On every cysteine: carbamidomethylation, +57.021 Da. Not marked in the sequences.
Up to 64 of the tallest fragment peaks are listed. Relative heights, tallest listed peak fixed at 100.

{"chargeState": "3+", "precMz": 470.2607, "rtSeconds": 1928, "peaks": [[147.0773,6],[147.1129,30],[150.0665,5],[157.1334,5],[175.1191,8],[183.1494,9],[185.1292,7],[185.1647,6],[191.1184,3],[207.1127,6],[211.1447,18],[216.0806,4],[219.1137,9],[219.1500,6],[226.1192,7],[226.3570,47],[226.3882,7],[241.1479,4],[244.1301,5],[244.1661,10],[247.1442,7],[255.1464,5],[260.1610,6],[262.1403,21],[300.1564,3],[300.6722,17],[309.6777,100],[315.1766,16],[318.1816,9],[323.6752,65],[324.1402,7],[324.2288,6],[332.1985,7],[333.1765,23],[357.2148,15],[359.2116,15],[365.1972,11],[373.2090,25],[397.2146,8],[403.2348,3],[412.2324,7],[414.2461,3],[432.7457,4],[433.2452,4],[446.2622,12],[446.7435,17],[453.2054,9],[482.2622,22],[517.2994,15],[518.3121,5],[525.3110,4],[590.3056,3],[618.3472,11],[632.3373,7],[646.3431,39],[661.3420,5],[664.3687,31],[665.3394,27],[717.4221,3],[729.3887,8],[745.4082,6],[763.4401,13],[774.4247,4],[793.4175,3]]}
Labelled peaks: {"147.1129": "y1", "262.1403": "y2", "333.1765": "y3", "446.2622": "y4", "517.2994": "y5", "664.3687": "y6", "763.4401": "y7", "315.1766": "b3", "412.2324": "b4", "255.1464": "b5++", "646.3431": "b6", "323.6752": "b6++", "745.4082": "b7", "373.2090": "b7++", "446.7435": "b8++", "482.2622": "b9++", "244.1301": "y2-H2O", "618.3472": "a6", "157.1334": "int. AI-CO", "185.1292": "int. AI", "191.1184": "int. FA-CO", "219.1137": "int. FA", "219.1500": "int. VF-CO", "247.1442": "int. VF", "300.1564": "int. IAD", "318.1816": "int. VFA", "332.1985": "int. FAI", "403.2348": "int. FAIA"}
Peptide: GTRPPHVFAIADK (confidence 99%)
PTMs: none
Formula: C64H101N19O17
Calculated mass: 1407.7623 Da
Error: -1.4 ppm
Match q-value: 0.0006
Protein match: Unconventional myosin-VI (MYO6, Q9UM54)
Protein's organism: Homo sapiens

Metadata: Sample origin: Homo sapiens. The study tests whether a molecular glue-based PROTAC (CV2a), linking a 14-3-3/ERα stabilizer to a VHL ligand, stabilizes the 14-3-3/ERα complex in cells. MCF7 cells were treated with vehicle (DMSO) or 10 µM CV2a for 6 or 24 h, and endogenous 14-3-3 was immunoprecipitated and its interactors were profiled by label-free LC-MS/MS. The sample: strain: MCF7; material: cells; extract: pan-14-3-3 immunoprecipitation. Digestion was done with trypsin. Measured on Orbitrap Exploris 480 (HCD).